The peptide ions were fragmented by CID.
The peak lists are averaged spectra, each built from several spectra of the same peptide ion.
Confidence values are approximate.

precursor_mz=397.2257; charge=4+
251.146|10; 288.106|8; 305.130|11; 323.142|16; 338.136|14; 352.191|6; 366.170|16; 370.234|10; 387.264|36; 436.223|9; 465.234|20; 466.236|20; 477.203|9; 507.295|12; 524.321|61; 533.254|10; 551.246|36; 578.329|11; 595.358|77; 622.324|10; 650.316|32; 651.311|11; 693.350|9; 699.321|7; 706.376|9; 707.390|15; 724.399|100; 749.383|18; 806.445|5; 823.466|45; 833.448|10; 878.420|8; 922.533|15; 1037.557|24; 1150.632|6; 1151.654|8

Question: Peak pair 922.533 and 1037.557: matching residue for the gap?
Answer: Spacing 115.024 -> aspartate (D), residue mass 115.027.

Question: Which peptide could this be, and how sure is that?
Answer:
1) LGQHLDVVEAHLVR (almost certain, 99%)

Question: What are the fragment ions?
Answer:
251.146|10 internal-HL; 288.106|8 unassigned; 305.130|11 unassigned; 323.142|16 internal-GQH; 338.136|14 internal-EAH; 352.191|6 unassigned; 366.170|16 internal-HLD; 370.234|10 y3-NH3; 387.264|36 y3; 436.223|9 b4; 465.234|20 internal-HLDV; 466.236|20 unassigned; 477.203|9 unassigned; 507.295|12 y4-NH3; 524.321|61 y4; 533.254|10 unassigned; 551.246|36 unassigned; 578.329|11 y5-NH3; 595.358|77 y5; 622.324|10 unassigned; 650.316|32 unassigned; 651.311|11 unassigned; 693.350|9 unassigned; 699.321|7 unassigned; 706.376|9 b13++; 707.390|15 unassigned; 724.399|100 y6; 749.383|18 unassigned; 806.445|5 y7-NH3; 823.466|45 y7; 833.448|10 unassigned; 878.420|8 unassigned; 922.533|15 y8; 1037.557|24 y9; 1150.632|6 y10; 1151.654|8 y10 M+1

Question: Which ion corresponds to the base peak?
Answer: What appears at m/z 724.399 is y6, namely the last 6 residues (EAHLVR), charge 1+.